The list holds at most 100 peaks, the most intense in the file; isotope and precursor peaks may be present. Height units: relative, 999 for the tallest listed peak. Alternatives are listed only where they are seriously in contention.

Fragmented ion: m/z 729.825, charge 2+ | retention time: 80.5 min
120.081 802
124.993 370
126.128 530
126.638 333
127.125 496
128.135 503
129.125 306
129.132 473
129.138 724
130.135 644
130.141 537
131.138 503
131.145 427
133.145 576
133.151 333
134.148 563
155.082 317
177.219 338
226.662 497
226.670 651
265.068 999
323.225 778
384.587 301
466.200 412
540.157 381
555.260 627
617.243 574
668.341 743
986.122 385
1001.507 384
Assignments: 265.07: y2 +PC(+45.99); 555.26: b2 +(+304.21)-TC(+45.99); 668.34: b3 +L; 120.08: F immonium; 126.13: reporter; 127.13: reporter; 128.14: reporter; 129.13: reporter; 129.13: reporter; 129.14: reporter; 130.14: reporter; 130.14: reporter; 131.14: reporter; 131.15: reporter; 133.15: reporter; 133.15: reporter; 134.15: reporter
Peptide candidates:
1) (+304.21)-TC(+45.99)LPGFPGAPC(+45.99) - less likely, 35%
2) anything else - more likely than not, 65%
Neutral mass: 1457.635 Da

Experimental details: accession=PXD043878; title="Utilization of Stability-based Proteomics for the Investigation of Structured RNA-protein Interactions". organism=Homo sapiens. Conditions of this sample: strain: LNCaP; material: nuclear lysate. Proteolysis: trypsin. Mass spectrometer Orbitrap Exploris 480, fragmentation HCD.